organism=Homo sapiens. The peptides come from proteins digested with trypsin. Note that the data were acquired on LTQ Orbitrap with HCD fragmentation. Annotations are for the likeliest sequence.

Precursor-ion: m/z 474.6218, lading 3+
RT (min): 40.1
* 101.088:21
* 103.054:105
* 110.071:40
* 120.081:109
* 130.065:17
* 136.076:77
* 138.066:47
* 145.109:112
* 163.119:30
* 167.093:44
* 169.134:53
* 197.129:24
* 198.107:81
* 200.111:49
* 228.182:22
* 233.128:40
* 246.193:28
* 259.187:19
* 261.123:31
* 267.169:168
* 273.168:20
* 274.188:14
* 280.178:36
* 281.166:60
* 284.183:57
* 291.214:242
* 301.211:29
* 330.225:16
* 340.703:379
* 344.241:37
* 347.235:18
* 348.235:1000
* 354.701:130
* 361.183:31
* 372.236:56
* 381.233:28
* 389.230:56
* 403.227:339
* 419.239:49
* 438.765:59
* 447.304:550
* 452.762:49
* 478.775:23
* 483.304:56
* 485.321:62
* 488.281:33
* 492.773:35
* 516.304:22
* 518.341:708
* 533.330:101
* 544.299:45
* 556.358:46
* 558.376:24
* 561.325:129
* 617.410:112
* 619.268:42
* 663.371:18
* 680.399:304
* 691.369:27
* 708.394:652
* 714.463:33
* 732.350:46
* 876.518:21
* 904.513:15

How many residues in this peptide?
10 residues long.

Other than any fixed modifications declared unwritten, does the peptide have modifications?
Yes. Modification(s): an iTRAQ 4-plex tag on the N-terminus and an iTRAQ 4-plex tag on K10.

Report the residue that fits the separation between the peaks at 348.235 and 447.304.
Between the peaks lies a gap of 99.069, matching valine (V), for which the residue mass is 99.068.

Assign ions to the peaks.
m/z 120.081: imm. F
m/z 136.076: imm. Y
m/z 145.109: whole tag
m/z 169.134: PV-CO internal
m/z 197.129: PV internal
m/z 233.128: PY-CO internal
m/z 261.123: PY internal
m/z 274.188: y1-NH3
m/z 281.166: b3++
m/z 291.214: y1
m/z 301.211: b1
m/z 330.225: y2-H2O
m/z 348.235: y2
m/z 354.701: b4++
m/z 381.233: b2-NH3
m/z 403.227: b5++
m/z 447.304: y3
m/z 452.762: b6++
m/z 488.281: b7++
m/z 518.341: y4
m/z 533.330: a3
m/z 544.299: b3-NH3
m/z 561.325: b3
m/z 617.410: y5
m/z 680.399: a4
m/z 691.369: b4-NH3
m/z 708.394: b4
m/z 714.463: y6
m/z 876.518: a6
m/z 904.513: b6

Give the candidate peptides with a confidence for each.
[iTRAQ4plex]-RPYFPVAVGK[iTRAQ4plex]
Match probability: 99%

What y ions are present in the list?
y1, y2, y3, y4, y5 and y6.

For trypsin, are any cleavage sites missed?
No, none.

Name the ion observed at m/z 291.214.
Ion y1 is the peak at m/z 291.214: the last residue (K), charge 1+.